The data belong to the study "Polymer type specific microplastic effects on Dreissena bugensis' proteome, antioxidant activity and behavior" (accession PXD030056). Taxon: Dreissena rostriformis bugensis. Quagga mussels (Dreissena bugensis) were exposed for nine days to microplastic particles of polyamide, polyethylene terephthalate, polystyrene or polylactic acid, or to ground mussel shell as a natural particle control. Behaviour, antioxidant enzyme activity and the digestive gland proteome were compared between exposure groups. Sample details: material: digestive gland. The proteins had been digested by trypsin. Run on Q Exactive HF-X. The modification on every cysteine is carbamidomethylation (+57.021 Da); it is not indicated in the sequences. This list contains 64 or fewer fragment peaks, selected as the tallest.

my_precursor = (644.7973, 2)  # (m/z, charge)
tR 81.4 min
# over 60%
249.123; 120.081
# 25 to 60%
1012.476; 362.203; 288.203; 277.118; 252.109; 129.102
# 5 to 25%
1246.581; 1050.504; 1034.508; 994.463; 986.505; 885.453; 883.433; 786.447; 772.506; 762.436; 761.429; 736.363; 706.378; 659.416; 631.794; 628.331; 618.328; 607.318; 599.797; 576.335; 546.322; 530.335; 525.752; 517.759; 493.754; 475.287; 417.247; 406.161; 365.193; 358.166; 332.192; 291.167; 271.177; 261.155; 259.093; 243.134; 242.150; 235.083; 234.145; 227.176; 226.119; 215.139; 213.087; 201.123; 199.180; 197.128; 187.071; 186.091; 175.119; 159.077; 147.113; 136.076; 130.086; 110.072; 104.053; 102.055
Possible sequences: {"FEEFCTLAGSK": "99%"}
Molecular formula: C57H85N13O19S; Mass error: -0.4 ppm; Residues the ladder does not order: F1-E2
Annotated peaks:
  102.055 Imm-E
  120.081 Imm-F
  129.102 y1-H2O+
  130.086 y1-NH3+
  147.113 y1+
  197.128 internal TL-H2O
  215.139 internal TL
  234.145 y2+
  242.150 internal LAG
  249.123 a2+
  259.093 internal EE
  277.118 b2+
  291.167 y3+
  362.203 y4+
  406.161 b3+
  475.287 y5+
  576.335 y6+
  736.363 y7+
  883.433 y8+
  994.463 y9-H2O+
  1012.476 y9+